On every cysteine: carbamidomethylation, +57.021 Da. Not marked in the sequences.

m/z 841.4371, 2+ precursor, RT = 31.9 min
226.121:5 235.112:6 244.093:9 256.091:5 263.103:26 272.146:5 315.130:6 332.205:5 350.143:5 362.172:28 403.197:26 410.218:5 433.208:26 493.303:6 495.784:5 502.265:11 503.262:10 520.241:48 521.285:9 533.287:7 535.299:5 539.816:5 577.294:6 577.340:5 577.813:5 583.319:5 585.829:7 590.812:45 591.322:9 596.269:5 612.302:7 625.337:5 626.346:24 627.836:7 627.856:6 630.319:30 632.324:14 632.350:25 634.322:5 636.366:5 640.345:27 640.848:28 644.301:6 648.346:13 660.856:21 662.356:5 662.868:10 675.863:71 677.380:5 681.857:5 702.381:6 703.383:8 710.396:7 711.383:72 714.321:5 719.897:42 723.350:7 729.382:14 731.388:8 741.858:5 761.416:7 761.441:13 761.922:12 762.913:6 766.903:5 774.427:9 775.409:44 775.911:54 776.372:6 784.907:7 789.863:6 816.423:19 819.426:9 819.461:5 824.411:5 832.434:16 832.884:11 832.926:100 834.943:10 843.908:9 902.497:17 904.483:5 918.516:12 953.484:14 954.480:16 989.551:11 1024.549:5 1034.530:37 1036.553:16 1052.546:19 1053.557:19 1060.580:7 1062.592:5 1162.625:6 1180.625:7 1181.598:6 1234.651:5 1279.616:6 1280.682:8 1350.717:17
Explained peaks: 403.197 (y4); 502.265 (y5 +V); 630.319 (y6 +Q); 729.382 (y7 +V); 1034.530 (y10 +PAH); 1162.625 (y11 +K); 625.337 (y12^2 +S); 660.856 (y13^2 +A); 710.396 (y14^2 +V); 263.103 (b2 +DF); 362.172 (b3 +V); 433.208 (b4 +A); 520.241 (b5 +S); 648.346 (b6 +K); 816.423 (b8 +PA); 953.484 (b9 +H); 1052.546 (b10 +V); 1180.625 (b11 +Q); 590.812 (b11^2); 640.345 (b12^2 +V); 1350.717 (b13 +A); 675.863 (b13^2); 711.383 (b14^2 +A); 775.409 (b15^2 +Q); 244.093 (y2-NH3); 315.130 (y3-NH3); 702.381 (b14-H2O^2); 766.903 (b15-NH3^2); 235.112 (a2); 832.434 (parent-H2O^2); 832.926 (parent-NH3^2); 533.287 (int PAHVQ); 632.350 (int PAHVQV); 640.848 (b12^2 M+1); 775.911 (b15^2 M+1); 1053.557 (b10 M+1)
First choice: DFVASKPAHVQVAAQN
Conf.: 99%
Elemental formula: C74H116N22O23
Error: +0.8 ppm
Measured neutral mass: 1680.860 Da
Specificity: one end was not made by the enzyme
Order not fixed by the main ion series: D1-F2, P7-A8

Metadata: Sample organism: Adineta vaga. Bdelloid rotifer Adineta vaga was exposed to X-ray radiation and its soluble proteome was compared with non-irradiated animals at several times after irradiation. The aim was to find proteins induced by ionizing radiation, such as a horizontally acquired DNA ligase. Sample details: material: whole animal soluble protein extract. Peptides were produced with trypsin as the protease. Spectrometer: timsTOF Pro.